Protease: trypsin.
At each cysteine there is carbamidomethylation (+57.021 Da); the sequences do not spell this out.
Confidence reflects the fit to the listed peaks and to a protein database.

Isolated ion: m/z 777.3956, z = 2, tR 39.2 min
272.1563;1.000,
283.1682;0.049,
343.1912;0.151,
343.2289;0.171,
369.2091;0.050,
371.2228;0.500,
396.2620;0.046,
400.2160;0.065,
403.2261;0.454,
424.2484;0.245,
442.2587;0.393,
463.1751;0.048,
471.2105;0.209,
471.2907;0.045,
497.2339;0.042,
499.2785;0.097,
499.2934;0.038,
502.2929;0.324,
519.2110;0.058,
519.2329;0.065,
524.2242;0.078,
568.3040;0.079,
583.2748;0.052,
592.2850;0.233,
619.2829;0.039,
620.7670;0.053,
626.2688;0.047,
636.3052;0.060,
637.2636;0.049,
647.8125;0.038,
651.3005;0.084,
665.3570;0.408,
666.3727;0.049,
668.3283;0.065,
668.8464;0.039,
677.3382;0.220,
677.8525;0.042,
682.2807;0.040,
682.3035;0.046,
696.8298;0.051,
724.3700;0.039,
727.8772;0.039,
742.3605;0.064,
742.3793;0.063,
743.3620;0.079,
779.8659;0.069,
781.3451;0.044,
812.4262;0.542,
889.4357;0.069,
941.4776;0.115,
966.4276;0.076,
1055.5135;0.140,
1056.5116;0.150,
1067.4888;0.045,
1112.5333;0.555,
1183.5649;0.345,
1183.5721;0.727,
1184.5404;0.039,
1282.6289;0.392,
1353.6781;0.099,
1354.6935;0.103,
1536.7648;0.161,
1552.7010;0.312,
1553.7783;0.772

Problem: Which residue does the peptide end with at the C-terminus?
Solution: The residue is lysine (K).

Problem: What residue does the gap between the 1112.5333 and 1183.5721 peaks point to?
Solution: Here the gap is 71.0388, a match for alanine (A) with its residue mass of 71.0371.

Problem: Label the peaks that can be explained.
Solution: y(4) 403.2261, y(5) +V 502.2929, y(6) +Y 665.3570, y(7) +F 812.4262, y(8) +E 941.4776, y(9) +N 1055.5135, y(10) +G 1112.5333, y(11) +A 1183.5721, y(11)++ 592.2850, y(12) +V 1282.6289, y(13) +A 1353.6781, y(13)++ 677.3382, b(3) +TVA 272.1563, b(4) +V 371.2228, b(5) +A 442.2587, b(6) +G 499.2934, b(8) +NE 742.3793, b(9) +F 889.4357, y(11)-H2O++ 583.2748, y(13)-H2O++ 668.3283, b(5)-H2O 424.2484, b(8)-H2O 724.3700, a(4) 343.2289, a(6) 471.2907, p 1553.7783, y(9) 13C 1056.5116

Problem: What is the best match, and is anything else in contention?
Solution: TVAVAGNEFYVNAAK (confident, 99%)

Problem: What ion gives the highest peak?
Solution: The m/z 272.1563 peak is b(3), meaning the first 3 residues (TVA), charge 1+.

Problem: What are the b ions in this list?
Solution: b3, b4, b5, b6, b8 and b9.

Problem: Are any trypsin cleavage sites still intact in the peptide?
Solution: None present.